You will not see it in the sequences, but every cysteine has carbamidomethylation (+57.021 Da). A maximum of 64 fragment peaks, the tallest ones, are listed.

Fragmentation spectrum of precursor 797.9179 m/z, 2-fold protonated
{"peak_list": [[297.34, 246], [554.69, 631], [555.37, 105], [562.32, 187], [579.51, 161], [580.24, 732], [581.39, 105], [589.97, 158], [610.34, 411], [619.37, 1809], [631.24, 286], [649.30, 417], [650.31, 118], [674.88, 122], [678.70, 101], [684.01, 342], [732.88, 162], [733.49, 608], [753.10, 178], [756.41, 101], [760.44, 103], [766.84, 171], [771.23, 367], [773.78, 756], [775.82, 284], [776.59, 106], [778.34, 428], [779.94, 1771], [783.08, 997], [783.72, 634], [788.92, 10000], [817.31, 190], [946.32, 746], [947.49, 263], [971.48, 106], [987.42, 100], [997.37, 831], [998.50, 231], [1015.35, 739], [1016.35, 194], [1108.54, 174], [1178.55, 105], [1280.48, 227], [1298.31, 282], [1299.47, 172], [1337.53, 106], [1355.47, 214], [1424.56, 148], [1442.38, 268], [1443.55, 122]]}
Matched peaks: y10++ 554.69 | y5 580.24 | y5 iso1 581.39 | y11-H2O++ 610.34 | y11++ 619.37 | b5-H2O 631.24 | b5 649.30 | b5 iso1 650.31 | y12++ 684.01 | y13++ 733.49 | y7 778.34 | precursor-H2O++ 788.92 | b7 817.31 | y9 946.32 | y9 iso1 947.49 | b9-H2O 997.37 | b9 1015.35 | b9 iso1 1016.35 | b11-H2O 1280.48 | b11 1298.31 | b11 iso1 1299.47 | b12 1355.47 | b13 1442.38 | b13 iso1 1443.55
Hits:
- EVEER[Label:13C(6)]PAPTPWGSK[Label:13C(6)], probability 99%
Modifications: a heavy SILAC label on R5 and a heavy SILAC label on K14
Chemical formula: C58[13C]12H107N19O23
Matched intensity: 72%
Bonds covered: 10 of 13
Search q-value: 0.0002
Measured neutral mass: 1593.821 Da

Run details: Species: Mus musculus. Conditions of this sample: strain: TtT/GF; material: cultured cells; silac mix: vehicle (light) and SB431542 TGFβ receptor I inhibitor (heavy); fraction: fraction 4. Proteins were digested with trypsin. Instrument | LTQ Orbitrap. Fragments were measured at unit resolution, so match them within 0.5 m/z.